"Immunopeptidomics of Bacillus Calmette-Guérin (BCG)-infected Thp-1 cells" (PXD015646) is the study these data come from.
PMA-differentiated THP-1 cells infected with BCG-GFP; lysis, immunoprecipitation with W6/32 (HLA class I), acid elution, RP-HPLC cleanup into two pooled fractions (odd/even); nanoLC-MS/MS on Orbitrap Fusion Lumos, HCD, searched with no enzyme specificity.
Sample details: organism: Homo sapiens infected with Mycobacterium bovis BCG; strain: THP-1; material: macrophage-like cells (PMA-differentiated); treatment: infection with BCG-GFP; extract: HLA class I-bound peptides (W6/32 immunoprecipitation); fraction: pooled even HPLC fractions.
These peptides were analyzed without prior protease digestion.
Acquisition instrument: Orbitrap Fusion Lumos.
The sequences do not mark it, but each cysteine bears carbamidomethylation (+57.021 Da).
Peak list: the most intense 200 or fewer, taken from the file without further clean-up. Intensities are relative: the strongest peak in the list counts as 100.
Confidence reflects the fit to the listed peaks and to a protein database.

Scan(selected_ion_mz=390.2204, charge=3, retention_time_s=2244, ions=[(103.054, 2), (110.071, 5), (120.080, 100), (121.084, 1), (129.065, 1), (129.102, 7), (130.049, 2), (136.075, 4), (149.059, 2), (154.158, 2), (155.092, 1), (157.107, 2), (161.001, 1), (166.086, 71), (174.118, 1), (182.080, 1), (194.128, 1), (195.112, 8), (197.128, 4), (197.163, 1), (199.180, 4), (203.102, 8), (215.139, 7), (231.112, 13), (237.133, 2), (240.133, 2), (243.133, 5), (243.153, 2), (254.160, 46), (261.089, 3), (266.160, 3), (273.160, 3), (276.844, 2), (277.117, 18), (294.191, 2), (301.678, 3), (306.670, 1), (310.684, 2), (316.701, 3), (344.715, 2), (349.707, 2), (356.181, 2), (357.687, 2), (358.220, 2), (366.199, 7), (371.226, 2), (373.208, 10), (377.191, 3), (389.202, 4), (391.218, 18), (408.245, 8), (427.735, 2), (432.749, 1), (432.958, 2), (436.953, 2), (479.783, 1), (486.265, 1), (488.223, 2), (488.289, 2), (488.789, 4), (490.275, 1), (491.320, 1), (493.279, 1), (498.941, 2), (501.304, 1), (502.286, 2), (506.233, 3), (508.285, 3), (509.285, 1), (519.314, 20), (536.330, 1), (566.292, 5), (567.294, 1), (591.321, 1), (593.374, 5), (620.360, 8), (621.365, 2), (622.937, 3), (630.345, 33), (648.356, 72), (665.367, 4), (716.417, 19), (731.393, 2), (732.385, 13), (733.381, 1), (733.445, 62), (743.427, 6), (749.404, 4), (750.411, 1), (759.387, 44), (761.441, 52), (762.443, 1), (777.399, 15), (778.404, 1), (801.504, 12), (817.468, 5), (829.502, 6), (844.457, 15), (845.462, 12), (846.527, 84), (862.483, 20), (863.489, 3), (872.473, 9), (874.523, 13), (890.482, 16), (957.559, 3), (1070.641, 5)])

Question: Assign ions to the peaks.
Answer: [(120.080, "imm F"), (846.527, "a7+"), (648.356, "b5+"), (166.086, "y1+"), (733.445, "a6+"), (761.441, "b6+"), (254.160, "b2+"), (630.345, "b5-H2O+"), (519.314, "b4+"), (277.117, "y2-H2O+"), (874.523, "b7+"), (373.208, "b3-H2O+"), (620.360, "a5+"), (215.139, "EI-CO internal"), (743.427, "b6-H2O+"), (243.133, "EI internal"), (110.071, "imm H"), (508.285, "HKEI internal"), (266.160, "HK internal"), (371.226, "KEI internal"), (502.286, "b8++"), (237.133, "b2-NH3+"), (621.365, "a5+ iso1"), (493.279, "b8-H2O++"), (121.084, "imm F iso1"), (491.320, "a4+"), (501.304, "b4-H2O+"), (762.443, "b6+ iso1"), (509.285, "HKEI internal iso1")]

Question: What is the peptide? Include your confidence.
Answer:
1. RPHKEILEF	almost certain